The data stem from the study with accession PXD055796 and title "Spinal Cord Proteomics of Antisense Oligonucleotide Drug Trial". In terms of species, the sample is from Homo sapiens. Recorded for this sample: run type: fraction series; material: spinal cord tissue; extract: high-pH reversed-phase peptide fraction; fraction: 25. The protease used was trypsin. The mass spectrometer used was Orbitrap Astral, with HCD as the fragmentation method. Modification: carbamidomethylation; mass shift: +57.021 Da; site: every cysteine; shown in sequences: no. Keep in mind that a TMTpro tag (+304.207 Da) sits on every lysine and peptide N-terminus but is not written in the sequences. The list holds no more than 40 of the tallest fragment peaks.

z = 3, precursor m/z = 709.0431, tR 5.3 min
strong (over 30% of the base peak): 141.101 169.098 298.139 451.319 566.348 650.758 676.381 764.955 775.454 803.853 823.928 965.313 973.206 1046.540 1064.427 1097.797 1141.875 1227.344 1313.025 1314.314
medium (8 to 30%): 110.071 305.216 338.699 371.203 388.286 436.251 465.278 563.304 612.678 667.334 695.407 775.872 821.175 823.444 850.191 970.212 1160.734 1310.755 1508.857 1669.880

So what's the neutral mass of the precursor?
2124.107 Da, which is the difference m/z − 1.00728 multiplied by 3.

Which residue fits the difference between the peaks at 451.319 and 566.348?
Peak-to-peak difference 115.029; matches aspartate (D), residue mass 115.027.

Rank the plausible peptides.
EELVPAEETEQDK
ID confidence: high
Alternative assignments: none close

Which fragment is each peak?
298.139 [int. PAE] | 305.216 [cleaved tag] | 338.699 [y3-H2O++] | 451.319 [y1] | 563.304 [b2] | 566.348 [y2] | 667.334 [y9-NH3++] | 676.381 [b3] | 775.454 [b4] | 823.444 [y4]

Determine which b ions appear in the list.
b2, b3 and b4.